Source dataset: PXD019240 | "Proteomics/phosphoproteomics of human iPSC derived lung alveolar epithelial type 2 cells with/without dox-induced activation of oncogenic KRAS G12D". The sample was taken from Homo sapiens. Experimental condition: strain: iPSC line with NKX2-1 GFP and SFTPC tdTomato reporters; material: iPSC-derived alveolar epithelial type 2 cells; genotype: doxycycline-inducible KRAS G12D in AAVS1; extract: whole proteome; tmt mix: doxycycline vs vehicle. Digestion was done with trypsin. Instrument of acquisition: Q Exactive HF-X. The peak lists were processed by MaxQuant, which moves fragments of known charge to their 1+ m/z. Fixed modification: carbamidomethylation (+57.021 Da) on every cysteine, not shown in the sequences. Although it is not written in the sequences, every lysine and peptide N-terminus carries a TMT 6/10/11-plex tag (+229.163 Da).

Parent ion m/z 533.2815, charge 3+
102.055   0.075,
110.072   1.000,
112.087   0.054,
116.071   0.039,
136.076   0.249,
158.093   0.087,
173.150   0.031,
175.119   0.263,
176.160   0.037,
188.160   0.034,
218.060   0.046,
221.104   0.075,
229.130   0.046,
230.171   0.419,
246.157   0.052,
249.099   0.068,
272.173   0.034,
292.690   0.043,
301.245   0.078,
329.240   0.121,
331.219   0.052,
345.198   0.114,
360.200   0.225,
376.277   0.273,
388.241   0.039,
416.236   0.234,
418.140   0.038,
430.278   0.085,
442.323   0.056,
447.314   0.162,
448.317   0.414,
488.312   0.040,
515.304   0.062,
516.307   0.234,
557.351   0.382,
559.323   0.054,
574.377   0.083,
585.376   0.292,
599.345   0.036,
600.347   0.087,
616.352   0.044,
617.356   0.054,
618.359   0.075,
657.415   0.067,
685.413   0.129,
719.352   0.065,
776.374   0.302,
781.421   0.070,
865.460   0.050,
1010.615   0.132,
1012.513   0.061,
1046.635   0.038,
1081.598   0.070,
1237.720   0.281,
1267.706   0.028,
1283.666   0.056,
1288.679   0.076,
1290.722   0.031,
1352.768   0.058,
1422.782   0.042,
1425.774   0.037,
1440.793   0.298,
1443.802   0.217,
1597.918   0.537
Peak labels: 102.06 = immonium E | 110.07 = immonium H | 112.09 = immonium R-NH3 | 158.09 = y1-NH3 | 175.12 = y1 | 229.13 = y2-NH3 | 230.17 = intact tag | 246.16 = y2 | 301.25 = a1 | 329.24 = b1 | 418.14 = GCEA internal | 430.28 = y4 | 442.32 = b2 | 557.35 = b3 | 559.32 = y5 | 657.42 = a4 | 685.41 = b4 | 719.35 = y6 | 776.37 = y7
Candidate sequences:
* VIDQHGCEAIAR (prob. 0.99)
Elemental formula: C64[13C]4H113N20[15N]O21S; Theoretical neutral mass: 1596.8245 Da; Precursor error: -1.2 ppm; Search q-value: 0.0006; Precursor neutral mass: 1596.823 Da